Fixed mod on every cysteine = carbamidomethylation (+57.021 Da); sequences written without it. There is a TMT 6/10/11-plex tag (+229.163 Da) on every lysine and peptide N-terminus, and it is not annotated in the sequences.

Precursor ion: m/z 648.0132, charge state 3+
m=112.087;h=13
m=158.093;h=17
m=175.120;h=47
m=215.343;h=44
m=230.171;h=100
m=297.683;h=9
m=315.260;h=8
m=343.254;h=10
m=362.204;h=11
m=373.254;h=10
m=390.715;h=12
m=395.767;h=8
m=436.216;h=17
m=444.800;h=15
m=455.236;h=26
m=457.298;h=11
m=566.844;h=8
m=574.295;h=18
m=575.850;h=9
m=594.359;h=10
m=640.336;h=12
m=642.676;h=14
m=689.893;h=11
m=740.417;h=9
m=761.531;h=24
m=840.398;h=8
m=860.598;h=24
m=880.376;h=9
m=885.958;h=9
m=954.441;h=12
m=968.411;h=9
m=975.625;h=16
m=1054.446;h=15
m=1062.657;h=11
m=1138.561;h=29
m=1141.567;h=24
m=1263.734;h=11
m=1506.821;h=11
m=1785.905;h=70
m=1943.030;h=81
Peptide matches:
1. TKTVSSSNGGESSSR: 0.90
Elemental formula: C72[13C]8H138N22[15N]2O31
Explained intensity: 38%
Bonds covered: 6 of 14
Protein: PEST proteolytic signal-containing nuclear protein (PCNP, Q8WW12)
Protein positions: 33-47
Precursor neutral mass: 1941.018 Da
Order not shown by the fragments: T1-V4, S7-N8, G9-E11
Peak annotations: immonium R-NH3 = 112.09; y1-NH3 = 158.09; y1 = 175.12; whole tag = 230.17; y4 = 436.22; b4^2+ = 444.80; a3 = 761.53; y9 = 880.38; b5 = 975.63; y11 = 1054.45; b6 = 1062.66; b8 = 1263.73; b11 = 1506.82

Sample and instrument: Species of origin: Homo sapiens. Sample conditions: strain: iPSC line with NKX2-1 GFP and SFTPC tdTomato reporters; material: iPSC-derived alveolar epithelial type 2 cells; genotype: doxycycline-inducible KRAS G12D in AAVS1; extract: whole proteome; tmt mix: doxycycline vs vehicle. For digestion, trypsin was used. Instrument = Q Exactive HF-X. Processing: isotope clusters collapsed and converted to charge 1; other peaks left as measured.